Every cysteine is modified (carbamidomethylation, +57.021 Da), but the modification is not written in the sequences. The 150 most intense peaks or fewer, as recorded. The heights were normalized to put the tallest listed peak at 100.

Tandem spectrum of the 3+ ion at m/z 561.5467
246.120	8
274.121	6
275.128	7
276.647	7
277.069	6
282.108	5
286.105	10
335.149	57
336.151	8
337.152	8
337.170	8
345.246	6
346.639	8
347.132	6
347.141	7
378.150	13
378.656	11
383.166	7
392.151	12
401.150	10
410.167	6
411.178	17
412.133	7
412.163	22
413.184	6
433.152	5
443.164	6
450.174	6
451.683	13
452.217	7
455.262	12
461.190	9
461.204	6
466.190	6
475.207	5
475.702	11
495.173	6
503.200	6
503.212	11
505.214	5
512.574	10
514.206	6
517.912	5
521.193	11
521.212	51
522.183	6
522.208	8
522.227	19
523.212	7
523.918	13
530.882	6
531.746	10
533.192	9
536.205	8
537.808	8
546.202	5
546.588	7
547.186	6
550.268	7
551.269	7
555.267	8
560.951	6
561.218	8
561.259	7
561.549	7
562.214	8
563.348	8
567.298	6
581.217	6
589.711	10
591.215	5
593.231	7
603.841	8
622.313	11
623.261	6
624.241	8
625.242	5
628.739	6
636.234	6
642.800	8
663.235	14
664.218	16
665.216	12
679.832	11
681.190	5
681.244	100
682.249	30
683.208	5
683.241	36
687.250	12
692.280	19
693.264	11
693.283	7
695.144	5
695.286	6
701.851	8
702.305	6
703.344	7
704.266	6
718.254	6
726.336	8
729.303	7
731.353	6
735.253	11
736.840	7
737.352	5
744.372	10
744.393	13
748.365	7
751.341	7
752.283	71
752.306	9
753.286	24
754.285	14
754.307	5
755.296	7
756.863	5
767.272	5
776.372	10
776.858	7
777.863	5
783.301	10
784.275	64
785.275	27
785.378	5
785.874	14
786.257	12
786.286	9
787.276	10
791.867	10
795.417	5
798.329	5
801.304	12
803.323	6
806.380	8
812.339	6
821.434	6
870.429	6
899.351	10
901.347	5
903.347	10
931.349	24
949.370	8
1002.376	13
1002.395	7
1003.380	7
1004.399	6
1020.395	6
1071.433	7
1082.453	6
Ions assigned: y2 335.149 | y3 450.174 | y4 521.212 | y5 681.244 | y6 752.283 | y7 899.351 | y10++ 636.234 | b3 412.163 | b5 624.241 | b6 784.275 | b7 931.349 | b8 1002.376 | y3-NH3 433.152 | y4-H2O 503.200 | y5-H2O 663.235 | y5-NH3 664.218 | y6-NH3 735.253 | y8-H2O++ 521.193 | a7 903.347 | y2 isotope 336.151 | b5 isotope 625.242 | y5-NH3 isotope 665.216 | y5 isotope 682.249 | y6 isotope 753.286 | y6 2nd isotope 754.285 | b6 isotope 785.275 | b8 isotope 1003.380
First choice: (pyro)-QYHPDCFACADCR - 99%
Modified residues: cyclisation to pyroglutamate on the N-terminus; Molecular formula: C69H95N21O23S3; Theoretical neutral mass: 1681.6072 Da; Error: +6.6 ppm; Precursor neutral mass: 1681.618 Da

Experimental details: Organism: Adineta vaga. The sample: material: whole animal soluble protein extract. Proteolysis was carried out with trypsin. The experiment used timsTOF Pro as its mass spectrometer.